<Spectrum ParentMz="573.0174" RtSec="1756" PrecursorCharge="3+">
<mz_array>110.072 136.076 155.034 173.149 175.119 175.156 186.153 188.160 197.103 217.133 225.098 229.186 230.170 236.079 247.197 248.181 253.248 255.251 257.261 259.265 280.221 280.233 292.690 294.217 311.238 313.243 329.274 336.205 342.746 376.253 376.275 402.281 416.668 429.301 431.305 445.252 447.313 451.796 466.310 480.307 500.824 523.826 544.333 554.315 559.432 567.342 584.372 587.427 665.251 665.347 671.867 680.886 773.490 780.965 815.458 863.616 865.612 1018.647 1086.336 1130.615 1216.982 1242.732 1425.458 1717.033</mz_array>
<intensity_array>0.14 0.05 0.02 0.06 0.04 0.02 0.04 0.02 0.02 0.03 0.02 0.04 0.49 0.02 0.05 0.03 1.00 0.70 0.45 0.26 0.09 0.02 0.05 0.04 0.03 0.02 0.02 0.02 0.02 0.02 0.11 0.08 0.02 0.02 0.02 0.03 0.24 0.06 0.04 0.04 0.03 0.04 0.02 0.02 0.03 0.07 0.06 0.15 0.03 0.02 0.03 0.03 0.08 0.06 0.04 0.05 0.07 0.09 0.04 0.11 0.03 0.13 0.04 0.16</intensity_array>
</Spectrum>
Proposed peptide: [TMT6plex]-K[TMT6plex]PFAGSSHAK[TMT6plex] (99%)
Modifications: a TMT 6/10/11-plex tag on the N-terminus, a TMT 6/10/11-plex tag on K1 and a TMT 6/10/11-plex tag on K10
Chemical formula: C70[13C]12H132N17[15N]3O19
Matched intensity: 32%
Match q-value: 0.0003
Observed mass: 1716.030 Da
What each peak is: 110.072: immonium H; 230.170: whole tag; 292.690: y3²⁺; 294.217: b1²⁺; 336.205: y4²⁺; 342.746: b2²⁺; 376.275: y1; 429.301: y2-H2O; 447.313: y2; 451.796: b4²⁺; 480.307: b5²⁺; 523.826: b6²⁺; 559.432: a1; 567.342: b7²⁺; 584.372: y3; 587.427: b1; 815.458: y6; 1130.615: y9; 1717.033: precursor

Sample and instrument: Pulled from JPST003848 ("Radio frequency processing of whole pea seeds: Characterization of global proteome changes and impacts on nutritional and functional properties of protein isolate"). Derived from Lathyrus oleraceus subsp. oleraceus. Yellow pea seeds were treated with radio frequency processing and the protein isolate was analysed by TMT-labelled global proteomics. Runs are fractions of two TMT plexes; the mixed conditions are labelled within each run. Conditions of this sample: material: seed protein isolate. Protease used: trypsin. The data come from Q Exactive.